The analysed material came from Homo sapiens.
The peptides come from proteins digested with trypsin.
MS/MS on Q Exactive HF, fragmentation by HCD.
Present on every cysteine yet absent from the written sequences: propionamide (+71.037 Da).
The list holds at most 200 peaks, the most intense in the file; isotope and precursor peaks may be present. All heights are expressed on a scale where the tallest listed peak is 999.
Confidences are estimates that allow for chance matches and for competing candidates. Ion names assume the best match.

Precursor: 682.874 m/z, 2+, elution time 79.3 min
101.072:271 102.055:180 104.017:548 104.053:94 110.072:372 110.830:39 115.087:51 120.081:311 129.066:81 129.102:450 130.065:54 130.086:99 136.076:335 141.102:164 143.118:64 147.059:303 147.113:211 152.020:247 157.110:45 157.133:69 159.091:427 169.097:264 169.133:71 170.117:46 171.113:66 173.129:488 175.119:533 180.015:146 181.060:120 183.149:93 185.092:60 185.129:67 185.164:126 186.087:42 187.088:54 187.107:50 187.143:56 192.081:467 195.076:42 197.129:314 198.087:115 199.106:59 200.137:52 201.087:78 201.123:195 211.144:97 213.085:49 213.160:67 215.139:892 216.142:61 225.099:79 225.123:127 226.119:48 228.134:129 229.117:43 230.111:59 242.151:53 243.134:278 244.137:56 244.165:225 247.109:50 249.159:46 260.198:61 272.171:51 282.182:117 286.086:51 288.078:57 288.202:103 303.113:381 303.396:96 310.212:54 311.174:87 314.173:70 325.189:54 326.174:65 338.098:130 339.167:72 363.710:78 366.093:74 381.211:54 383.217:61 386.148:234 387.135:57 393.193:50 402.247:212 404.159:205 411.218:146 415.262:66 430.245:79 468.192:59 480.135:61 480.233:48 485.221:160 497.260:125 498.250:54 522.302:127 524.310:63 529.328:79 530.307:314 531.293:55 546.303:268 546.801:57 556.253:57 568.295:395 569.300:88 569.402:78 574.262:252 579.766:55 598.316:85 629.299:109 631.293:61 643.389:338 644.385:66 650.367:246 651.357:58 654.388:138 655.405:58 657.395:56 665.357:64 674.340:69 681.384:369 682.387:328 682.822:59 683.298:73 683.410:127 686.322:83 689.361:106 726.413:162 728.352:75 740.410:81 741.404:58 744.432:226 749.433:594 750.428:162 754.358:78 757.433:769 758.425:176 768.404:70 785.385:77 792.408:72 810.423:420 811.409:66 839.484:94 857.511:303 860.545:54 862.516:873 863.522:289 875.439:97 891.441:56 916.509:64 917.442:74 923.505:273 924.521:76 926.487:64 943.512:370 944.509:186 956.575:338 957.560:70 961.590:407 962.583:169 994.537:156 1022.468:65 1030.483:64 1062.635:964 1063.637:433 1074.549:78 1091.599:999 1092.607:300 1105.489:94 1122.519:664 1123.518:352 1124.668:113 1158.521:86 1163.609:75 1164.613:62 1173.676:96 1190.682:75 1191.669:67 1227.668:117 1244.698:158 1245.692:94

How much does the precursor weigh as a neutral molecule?
1363.733 Da, the result of (m/z minus 1.00728) times 2.

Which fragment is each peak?
* 175.119 = y1
* 288.202 = y2
* 522.302 = y4
* 650.367 = y5
* 749.433 = y6
* 862.516 = y7
* 961.590 = y8
* 1062.635 = y9
* 1190.682 = y10
* 303.113 = b2
* 404.159 = b3
* 157.110 = y1-18
* 1173.676 = y10-17
* 286.086 = b2-17
* 386.148 = b3-18
* 387.135 = b3-17
* 485.221 = b4-18
* 147.059 = a1
* 101.072 = imm Q
* 120.081 = imm F
* 863.522 = y7 M+1
* 1063.637 = y9 M+1

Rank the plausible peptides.
CQTVIVQSFLR [secure, 99%]